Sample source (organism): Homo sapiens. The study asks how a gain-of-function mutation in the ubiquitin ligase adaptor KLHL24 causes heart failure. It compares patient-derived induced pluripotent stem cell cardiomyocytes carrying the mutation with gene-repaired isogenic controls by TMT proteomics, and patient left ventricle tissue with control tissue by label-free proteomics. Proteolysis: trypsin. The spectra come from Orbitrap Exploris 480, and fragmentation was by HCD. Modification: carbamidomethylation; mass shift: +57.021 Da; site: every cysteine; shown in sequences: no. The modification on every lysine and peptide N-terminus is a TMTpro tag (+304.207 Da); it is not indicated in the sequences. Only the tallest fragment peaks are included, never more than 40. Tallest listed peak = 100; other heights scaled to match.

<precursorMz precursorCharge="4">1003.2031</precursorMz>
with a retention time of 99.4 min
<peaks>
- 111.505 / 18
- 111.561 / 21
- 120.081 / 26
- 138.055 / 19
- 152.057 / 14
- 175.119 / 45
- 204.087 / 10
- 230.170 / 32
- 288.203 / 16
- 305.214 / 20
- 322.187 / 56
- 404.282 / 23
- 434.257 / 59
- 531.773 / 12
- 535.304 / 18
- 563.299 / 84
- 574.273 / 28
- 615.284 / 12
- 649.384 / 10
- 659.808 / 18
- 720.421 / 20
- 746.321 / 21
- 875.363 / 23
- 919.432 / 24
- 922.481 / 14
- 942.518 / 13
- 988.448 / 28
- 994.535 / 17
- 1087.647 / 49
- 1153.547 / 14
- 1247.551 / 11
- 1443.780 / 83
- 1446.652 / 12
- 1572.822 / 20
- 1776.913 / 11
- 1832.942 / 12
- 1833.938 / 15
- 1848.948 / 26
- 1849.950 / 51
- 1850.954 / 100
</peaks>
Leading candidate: VTGSASDCALCACPHSPPASFSPTCVLEGDHDFR [0.90]
Precursor error: +0.2 ppm | Share of listed intensity explained: 31% | Backbone bonds with an ion: 12 of 33 | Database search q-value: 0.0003 | Source protein: Laminin subunit alpha-1 (LAMA1, P25391) | Position in protein: 1442-1475 | Protein's organism: Homo sapiens
Peak identities: Imm-F = 120.08, y1 = 175.12, whole tag = 305.21, y2 = 322.19, b1 = 404.28, y4 = 574.27, b4 = 649.38, b5 = 720.42, y6 = 746.32, y7 = 875.36, b7 = 922.48, y8 = 988.45, b9 = 1153.55, y10 = 1247.55